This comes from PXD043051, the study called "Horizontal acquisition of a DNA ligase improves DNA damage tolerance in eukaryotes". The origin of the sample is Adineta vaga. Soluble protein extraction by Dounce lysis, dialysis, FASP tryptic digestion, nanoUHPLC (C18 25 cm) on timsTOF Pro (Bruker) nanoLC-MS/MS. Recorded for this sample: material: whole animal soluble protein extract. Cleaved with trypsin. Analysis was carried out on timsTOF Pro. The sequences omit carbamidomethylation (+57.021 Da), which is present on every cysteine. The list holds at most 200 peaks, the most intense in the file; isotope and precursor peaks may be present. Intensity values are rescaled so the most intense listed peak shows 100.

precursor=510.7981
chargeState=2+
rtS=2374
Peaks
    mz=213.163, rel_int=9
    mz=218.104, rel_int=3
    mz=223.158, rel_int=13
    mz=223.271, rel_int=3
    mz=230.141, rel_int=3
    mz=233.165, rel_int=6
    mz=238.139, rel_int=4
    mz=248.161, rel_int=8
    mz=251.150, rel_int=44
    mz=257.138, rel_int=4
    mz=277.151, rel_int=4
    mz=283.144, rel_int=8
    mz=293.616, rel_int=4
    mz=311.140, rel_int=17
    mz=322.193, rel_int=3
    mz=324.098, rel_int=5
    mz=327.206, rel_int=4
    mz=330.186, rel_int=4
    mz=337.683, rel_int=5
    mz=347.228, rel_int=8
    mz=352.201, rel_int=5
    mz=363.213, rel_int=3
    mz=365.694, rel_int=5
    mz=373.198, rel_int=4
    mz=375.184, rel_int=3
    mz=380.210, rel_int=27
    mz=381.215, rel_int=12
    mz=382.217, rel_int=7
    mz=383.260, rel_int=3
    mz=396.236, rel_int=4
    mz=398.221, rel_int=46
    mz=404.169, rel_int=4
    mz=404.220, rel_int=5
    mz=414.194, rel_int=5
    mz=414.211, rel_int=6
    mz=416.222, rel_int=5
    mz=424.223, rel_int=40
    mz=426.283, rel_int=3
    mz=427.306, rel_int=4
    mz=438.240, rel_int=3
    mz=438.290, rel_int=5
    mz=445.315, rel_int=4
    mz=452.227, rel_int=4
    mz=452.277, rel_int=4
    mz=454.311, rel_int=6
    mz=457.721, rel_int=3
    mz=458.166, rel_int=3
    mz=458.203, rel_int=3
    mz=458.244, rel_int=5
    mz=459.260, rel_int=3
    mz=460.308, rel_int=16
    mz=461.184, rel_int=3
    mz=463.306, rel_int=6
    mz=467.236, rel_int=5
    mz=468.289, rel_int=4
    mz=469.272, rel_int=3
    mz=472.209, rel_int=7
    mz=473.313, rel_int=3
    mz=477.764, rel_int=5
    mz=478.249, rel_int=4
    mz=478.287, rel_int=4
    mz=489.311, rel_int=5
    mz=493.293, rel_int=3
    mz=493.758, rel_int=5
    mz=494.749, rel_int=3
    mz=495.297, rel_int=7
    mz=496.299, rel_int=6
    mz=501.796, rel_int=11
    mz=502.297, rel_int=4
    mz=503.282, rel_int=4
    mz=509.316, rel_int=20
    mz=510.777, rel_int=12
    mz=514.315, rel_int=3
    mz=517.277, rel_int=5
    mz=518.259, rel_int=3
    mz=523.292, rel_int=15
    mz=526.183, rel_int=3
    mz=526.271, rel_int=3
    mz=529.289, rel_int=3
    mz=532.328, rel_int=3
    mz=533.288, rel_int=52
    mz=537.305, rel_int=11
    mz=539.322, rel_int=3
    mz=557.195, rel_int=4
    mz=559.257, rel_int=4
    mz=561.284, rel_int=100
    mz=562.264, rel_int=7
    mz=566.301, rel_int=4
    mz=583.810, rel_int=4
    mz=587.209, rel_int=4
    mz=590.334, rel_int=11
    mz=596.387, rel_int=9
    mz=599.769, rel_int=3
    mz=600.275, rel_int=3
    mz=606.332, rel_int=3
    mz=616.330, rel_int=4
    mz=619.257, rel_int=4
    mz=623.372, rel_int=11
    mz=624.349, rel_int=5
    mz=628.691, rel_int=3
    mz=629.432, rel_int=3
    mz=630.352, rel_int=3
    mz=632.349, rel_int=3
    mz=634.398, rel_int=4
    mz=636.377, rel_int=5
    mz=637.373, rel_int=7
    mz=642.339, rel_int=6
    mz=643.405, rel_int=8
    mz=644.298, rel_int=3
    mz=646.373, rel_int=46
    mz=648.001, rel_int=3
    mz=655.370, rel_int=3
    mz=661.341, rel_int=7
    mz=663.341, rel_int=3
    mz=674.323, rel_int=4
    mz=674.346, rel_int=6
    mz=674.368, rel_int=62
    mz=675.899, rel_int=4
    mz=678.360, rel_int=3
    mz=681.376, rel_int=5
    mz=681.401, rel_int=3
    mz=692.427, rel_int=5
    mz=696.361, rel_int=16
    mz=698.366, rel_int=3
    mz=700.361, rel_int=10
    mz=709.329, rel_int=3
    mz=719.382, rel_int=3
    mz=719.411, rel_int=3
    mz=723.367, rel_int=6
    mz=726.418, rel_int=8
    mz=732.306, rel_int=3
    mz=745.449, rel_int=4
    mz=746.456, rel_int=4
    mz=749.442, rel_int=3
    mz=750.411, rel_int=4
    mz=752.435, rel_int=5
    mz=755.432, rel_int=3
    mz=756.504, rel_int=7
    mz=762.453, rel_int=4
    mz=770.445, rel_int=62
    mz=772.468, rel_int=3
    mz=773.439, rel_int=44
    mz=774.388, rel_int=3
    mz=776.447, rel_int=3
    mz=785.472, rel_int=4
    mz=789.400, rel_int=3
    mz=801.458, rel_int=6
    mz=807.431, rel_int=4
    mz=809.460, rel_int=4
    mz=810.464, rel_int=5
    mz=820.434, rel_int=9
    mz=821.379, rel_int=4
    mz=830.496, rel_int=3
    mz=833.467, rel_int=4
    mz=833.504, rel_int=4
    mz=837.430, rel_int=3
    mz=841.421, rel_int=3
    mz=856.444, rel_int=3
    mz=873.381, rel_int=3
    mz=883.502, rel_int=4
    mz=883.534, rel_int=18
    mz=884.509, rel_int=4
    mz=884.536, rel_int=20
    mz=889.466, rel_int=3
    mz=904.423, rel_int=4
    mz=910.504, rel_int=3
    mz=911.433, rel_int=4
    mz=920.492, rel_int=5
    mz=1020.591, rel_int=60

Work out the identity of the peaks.
248.161 y2, 347.228 y3, 460.308 y4, 623.372 y5, 770.445 y6, 883.534 y7, 251.150 b2, 398.221 b3, 561.284 b4, 674.368 b5, 337.683 b5(2+), 773.439 b6, 752.435 y6-H2O, 380.210 b3-H2O, 755.432 b6-H2O, 223.158 a2, 533.288 a4, 646.373 a5, 501.796 prec-H2O(2+), 1020.591 prec, 283.144 FY-CO internal, 311.140 FY internal, 424.223 IFY internal, 523.292 FYLV internal, 537.305 IFYL internal, 381.215 b3-H2O 13C, 382.217 b3-H2O 13C2, 502.297 prec-H2O(2+) 13C, 884.536 y7 13C

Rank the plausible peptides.
HIFYLVTK
Probability correct: 0.99
Close rivals: none found